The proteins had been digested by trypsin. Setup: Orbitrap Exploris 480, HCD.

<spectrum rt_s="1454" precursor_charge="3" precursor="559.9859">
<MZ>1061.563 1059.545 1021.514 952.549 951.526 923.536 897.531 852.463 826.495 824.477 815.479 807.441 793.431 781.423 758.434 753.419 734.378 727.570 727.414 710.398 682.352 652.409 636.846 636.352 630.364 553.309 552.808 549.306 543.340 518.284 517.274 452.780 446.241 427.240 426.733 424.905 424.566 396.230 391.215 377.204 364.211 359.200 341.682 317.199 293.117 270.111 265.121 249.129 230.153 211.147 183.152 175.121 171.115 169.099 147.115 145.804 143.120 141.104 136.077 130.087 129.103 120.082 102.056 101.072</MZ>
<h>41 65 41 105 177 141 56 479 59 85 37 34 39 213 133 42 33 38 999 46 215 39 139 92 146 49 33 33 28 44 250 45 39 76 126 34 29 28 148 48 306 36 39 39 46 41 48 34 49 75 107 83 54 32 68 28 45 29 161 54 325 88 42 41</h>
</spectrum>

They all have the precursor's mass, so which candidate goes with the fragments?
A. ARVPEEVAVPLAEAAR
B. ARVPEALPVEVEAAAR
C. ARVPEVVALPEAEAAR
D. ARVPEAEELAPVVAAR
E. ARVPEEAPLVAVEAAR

A, namely ARVPEEVAVPLAEAAR.

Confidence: 0.99
Peaks accounted for: y7 (727.414), b8 (852.463), y7++ (364.211), y5 (517.274), b6 (682.352), b7 (781.423), b9 (951.526), b7++ (391.215), y6 (630.364), a9 (923.536), b8++ (426.733), int. PL-CO (183.152), y1 (175.121), int. PL (211.147), y8 (826.495), y9 (897.531), int. VA (171.115), b5 (553.309), y7-NH3 (710.398), int. VA-CO (143.120), E immonium (102.056), y3 (317.199), b6++ (341.682), y4 (446.241)